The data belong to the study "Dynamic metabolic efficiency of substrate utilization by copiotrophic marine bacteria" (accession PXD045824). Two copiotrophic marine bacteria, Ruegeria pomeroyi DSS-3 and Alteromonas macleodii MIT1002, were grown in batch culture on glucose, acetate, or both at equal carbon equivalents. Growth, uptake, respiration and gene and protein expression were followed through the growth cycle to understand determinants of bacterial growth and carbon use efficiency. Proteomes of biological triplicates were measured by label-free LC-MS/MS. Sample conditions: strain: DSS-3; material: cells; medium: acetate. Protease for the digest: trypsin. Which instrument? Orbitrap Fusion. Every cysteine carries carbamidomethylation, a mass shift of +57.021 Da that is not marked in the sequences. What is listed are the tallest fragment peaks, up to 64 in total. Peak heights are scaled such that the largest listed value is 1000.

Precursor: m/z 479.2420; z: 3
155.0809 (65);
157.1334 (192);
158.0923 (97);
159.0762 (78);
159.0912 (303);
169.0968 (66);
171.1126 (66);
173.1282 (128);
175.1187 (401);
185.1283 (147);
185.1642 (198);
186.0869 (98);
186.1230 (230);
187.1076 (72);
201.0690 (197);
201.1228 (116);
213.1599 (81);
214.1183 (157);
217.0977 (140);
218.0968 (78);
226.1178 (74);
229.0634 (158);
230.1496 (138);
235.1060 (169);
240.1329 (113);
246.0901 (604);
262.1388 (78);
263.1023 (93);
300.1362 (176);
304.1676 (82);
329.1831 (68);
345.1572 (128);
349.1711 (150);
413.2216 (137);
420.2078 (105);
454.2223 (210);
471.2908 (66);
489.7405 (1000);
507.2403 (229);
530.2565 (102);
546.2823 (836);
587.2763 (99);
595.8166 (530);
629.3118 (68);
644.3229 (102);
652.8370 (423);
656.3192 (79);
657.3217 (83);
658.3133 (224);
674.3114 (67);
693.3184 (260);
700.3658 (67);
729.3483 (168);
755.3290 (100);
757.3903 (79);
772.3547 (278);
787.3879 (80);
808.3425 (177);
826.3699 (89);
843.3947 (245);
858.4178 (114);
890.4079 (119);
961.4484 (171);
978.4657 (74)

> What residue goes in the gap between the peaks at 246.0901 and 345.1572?
gap=99.0671; residue=valine (V); residue mass=99.0684

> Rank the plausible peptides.
MNVIAGNEEFRR
Confidence: 99%

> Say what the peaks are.
157.1334 = internal IA-CO, 158.0923 = y1-NH3, 175.1187 = y1, 185.1283 = internal IA, 185.1642 = internal VI-CO, 186.1230 = internal NV-CO, 213.1599 = internal VI, 214.1183 = internal NV, 218.0968 = a2, 229.0634 = b2-NH3, 246.0901 = b2, 304.1676 = y4 2+, 345.1572 = b3, 454.2223 = y7 2+, 489.7405 = y8 2+, 546.2823 = y9 2+, 595.8166 = y10 2+, 644.3229 = y11-NH3 2+, 652.8370 = y11 2+, 890.4079 = y7-NH3, 961.4484 = y8-NH3, 978.4657 = y8